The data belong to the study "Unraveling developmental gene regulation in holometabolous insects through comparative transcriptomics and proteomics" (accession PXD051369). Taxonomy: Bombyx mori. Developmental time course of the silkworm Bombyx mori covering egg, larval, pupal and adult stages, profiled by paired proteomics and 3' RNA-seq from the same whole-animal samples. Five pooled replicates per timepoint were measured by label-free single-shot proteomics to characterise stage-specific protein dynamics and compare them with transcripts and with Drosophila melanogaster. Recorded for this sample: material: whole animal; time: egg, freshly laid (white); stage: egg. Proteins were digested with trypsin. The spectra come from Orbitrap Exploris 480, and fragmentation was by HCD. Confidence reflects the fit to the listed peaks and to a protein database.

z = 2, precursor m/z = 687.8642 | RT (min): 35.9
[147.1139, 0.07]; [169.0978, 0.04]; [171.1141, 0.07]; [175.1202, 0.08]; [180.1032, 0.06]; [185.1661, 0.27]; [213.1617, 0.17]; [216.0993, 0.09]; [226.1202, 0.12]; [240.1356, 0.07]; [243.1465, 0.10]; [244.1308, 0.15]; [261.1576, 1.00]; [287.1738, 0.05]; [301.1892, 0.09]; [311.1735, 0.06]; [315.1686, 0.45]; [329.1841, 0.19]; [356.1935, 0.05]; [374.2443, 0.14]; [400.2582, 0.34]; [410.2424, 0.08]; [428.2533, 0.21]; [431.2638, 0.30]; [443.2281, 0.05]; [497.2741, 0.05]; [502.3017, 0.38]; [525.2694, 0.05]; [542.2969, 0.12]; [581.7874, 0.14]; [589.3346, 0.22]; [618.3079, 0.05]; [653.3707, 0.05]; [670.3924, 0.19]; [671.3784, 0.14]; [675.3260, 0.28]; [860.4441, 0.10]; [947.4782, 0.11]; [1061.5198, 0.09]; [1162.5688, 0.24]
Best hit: IVTNSK[+57.0215]GGAWER (moderate)
Precursor neutral mass: 1373.714 Da
Marked peaks: 175.1202 y_1; 618.3079 y_5; 675.3260 y_6; 860.4441 y_7; 947.4782 y_8; 1061.5198 y_9; 1162.5688 y_10; 581.7874 y_10²⁺; 213.1617 b_2; 428.2533 b_4; 410.2424 b_4-H2O; 497.2741 b_5-H2O; 185.1661 a_2; 400.2582 a_4; 315.1686 internal-VTN